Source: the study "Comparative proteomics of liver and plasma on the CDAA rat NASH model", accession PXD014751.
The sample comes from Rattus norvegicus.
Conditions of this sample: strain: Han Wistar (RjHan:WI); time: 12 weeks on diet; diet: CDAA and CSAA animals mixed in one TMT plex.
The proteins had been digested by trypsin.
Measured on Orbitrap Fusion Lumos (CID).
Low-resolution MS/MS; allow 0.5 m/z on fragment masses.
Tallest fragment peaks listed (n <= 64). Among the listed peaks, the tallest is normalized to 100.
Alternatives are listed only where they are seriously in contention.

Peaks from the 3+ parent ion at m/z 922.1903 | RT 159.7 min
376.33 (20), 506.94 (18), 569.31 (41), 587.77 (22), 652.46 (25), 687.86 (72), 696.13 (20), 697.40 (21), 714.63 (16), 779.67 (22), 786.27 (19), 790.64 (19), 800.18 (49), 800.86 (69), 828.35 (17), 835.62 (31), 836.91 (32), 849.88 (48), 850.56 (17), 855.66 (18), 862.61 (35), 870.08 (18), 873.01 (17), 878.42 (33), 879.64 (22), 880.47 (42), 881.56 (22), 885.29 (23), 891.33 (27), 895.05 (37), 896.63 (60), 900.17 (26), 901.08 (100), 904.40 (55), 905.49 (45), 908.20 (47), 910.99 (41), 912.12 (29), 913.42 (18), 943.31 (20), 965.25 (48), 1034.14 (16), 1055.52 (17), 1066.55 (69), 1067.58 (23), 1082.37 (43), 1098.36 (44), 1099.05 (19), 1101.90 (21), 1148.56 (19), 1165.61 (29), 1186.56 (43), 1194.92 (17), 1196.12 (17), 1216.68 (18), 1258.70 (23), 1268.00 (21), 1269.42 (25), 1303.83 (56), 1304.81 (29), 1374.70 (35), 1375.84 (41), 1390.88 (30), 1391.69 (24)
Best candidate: (+229.16)-YEK(+229.16)PPTEAPQVTGPIEVPVVR
Chance of being right: 99%
Mods: a TMT 6/10/11-plex tag on the N-terminus and a TMT 6/10/11-plex tag on K3; Chemical formula: C121[13C]8H208N28[15N]2O36; Calculated mass: 2763.5577 Da; Intensity explained: 45%; Cleavages seen: 12 of 20; Precursor neutral mass: 2763.549 Da; Order not shown by the fragments: E2-K3, P5-T6, P9-Q10, P14-I15, V17-R21
Fragment matches:
* 569.31 = y5+
* 908.20 = y8+
* 965.25 = y9+
* 1066.55 = y10+
* 1165.61 = y11+
* 1390.88 = y13+
* 696.13 = y13++
* 895.05 = y17++
* 943.31 = y18++
* 1186.56 = y20++
* 587.77 = b6++
* 1303.83 = b7+
* 652.46 = b7++
* 1374.70 = b8+
* 687.86 = b8++
* 800.86 = b10++
* 849.88 = b11++
* 1034.14 = b15++
* 1098.36 = b16++
* 1055.52 = b5-H2O+
* 891.33 = b12-H2O++ or y8-NH3+
* 1148.56 = b17++ or y11-NH3+
* 1067.58 = y10+ isotope
* 1304.81 = b7+ isotope
* 1391.69 = y13+ isotope